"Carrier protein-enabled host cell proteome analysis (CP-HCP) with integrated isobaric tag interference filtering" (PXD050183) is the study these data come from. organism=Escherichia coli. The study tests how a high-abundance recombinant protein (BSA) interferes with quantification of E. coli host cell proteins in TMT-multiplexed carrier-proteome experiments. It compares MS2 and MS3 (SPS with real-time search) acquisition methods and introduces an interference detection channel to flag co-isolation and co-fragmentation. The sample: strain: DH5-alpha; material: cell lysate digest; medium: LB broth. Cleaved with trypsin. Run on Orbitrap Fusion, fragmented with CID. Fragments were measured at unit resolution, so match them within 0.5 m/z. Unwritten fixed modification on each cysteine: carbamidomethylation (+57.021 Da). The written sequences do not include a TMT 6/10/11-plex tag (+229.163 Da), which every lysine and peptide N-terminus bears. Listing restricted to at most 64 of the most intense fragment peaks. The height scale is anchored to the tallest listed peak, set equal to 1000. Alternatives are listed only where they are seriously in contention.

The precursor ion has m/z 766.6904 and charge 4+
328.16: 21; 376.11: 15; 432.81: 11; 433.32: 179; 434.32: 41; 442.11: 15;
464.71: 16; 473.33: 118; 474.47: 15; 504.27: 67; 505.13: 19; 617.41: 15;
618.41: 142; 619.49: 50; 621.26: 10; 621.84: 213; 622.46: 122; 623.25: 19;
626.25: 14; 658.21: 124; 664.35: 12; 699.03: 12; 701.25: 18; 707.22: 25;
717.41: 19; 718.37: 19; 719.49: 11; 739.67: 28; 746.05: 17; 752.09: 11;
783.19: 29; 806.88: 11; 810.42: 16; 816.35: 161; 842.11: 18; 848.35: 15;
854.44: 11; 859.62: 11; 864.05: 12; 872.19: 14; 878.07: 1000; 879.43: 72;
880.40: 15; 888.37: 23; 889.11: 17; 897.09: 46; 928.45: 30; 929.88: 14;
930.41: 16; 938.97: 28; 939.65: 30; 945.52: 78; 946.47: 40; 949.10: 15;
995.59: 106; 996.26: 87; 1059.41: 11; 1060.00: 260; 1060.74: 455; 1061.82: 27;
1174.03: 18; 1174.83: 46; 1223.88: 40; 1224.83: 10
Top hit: ETNVVLKPGMTFTIEPMVNAGK, probability 99%
Chemical formula: C129[13C]12H234N29[15N]3O38S2
Calculated mass: 3062.7117 Da
Matched intensity: 60%
Bonds covered: 8 of 21
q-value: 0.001
Protein match: Methionine aminopeptidase (map, P0AE20)
Observed mass: 3062.732 Da
Residues whose order the peaks leave open: E1-K7, P8-F12, P16-V18, G21-K22
Marked peaks:
- 433.32: y2
- 434.32: y2 isotope
- 473.33: y7++
- 504.27: y3
- 505.13: y3 isotope
- 618.41: y4
- 619.49: y4 isotope
- 621.84: b7++
- 878.07: b20+++
- 879.43: b12-H2O++
- 888.37: b12++
- 928.45: y7-NH3
- 938.97: b13++
- 945.52: y7
- 946.47: y7 isotope
- 995.59: b14++
- 1060.00: b15++
- 1223.88: b18++